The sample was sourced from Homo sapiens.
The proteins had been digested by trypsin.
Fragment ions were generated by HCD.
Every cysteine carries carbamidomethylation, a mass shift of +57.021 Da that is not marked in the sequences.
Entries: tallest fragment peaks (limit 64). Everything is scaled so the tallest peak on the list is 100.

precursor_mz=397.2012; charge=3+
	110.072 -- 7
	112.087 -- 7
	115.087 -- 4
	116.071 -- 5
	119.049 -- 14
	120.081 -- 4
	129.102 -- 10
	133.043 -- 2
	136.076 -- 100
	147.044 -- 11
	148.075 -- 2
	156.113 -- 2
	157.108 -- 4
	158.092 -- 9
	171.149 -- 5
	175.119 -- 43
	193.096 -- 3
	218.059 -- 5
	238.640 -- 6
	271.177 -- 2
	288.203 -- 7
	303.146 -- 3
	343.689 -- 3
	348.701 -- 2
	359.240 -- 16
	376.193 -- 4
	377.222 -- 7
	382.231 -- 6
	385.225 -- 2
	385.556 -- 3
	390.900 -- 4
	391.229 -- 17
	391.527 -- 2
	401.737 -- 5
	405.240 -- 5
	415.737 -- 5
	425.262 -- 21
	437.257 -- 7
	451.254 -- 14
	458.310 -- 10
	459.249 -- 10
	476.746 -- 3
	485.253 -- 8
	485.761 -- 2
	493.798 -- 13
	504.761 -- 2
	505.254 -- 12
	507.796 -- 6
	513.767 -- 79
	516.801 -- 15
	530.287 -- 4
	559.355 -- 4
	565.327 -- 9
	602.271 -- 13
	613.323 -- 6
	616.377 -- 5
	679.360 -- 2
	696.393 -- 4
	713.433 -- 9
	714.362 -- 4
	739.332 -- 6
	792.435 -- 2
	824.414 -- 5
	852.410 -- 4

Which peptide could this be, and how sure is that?
YGCIRDHLR
Probability: 99%

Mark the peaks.
136.076 (immonium Y); 513.767 (y8++); 175.119 (y1); 425.262 (y3); 505.254 (y8-NH3++); 158.092 (y1-NH3); 485.253 (y7++); 110.072 (immonium H); 112.087 (immonium R-NH3); 288.203 (y2); 218.059 (int. GC); 405.240 (y6++); 157.108 (y1-H2O); 696.393 (y5); 193.096 (a2); 476.746 (y7-NH3++); 271.177 (y2-NH3); 504.761 (y8-H2O++); 133.043 (immonium C(cam)); 679.360 (y5-NH3); 391.527 (p-NH3+++); 348.701 (y5++)